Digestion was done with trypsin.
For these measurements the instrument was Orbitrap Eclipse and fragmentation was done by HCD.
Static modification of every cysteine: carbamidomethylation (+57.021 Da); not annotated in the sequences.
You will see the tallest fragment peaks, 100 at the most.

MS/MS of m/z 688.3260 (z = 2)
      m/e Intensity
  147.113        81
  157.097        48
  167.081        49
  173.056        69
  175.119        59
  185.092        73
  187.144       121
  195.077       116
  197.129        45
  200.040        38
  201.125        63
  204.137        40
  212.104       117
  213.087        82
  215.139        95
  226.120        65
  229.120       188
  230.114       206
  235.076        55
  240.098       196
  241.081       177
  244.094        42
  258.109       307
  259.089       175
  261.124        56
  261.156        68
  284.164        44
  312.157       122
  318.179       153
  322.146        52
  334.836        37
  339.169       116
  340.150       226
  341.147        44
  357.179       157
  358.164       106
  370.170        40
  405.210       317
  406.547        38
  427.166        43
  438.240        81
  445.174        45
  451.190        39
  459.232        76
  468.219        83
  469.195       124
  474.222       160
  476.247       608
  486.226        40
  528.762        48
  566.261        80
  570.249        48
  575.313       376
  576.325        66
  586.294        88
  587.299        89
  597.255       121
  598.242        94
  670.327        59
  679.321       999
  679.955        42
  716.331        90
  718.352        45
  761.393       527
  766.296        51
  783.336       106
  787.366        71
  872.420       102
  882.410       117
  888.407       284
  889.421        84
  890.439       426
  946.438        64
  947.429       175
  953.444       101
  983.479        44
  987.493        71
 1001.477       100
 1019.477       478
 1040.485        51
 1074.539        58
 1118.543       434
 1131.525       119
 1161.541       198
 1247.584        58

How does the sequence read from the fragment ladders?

A neutral mass of 1374.637 Da follows from the precursor at m/z 688.3260 with charge 2+.

y ions, from the C-terminus, starting at water plus a proton (19.018):
y1 147.113: +128.095 = K
y2 261.156: +114.043 = N
y3 318.179: +57.023 = G
y4 405.210: +87.031 = S
y5 476.247: +71.037 = A
y6 575.313: +99.066 = V
y7 761.393: +186.080 = W
y8 890.439: +129.046 = E
y9 1019.477: +129.038 = E
y10 1118.543: +99.066 = V
y11 1247.584: +129.041 = E
Delta (MH+ - last y): 128.06 = Q

The b series goes from the N-terminus, and its starting value is a proton (1.007):
b2 258.109: +257.102 = a gap, perhaps A + W, or C(+57.02) + P, or E + Q
b3 357.179: +99.070 = V
b4 486.226: +129.047 = E

It matches QEVEEWVASGNK, which is 1374.642 Da by calculation.

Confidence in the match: very high, 99%
Fragment annotation: 147.113 y1, 201.125 EV-CO internal, 229.120 EV internal, 230.114 a2, 240.098 b2-H2O, 241.081 b2-NH3, 258.109 b2, 261.156 y2, 318.179 y3, 339.169 b3-H2O, 340.150 b3-NH3, 357.179 b3, 358.164 EVE internal, 405.210 y4, 445.174 EEW internal, 469.195 b4-NH3, 476.247 y5, 486.226 b4, 575.313 y6, 597.255 b5-H2O, 598.242 b5-NH3, 679.321 precursor-H2O++, 761.393 y7, 783.336 b6-H2O, 872.420 y8-H2O, 882.410 b7-H2O, 890.439 y8, 953.444 b8-H2O, 1001.477 y9-H2O, 1019.477 y9, 1040.485 b9-H2O, 1118.543 y10, 1247.584 y11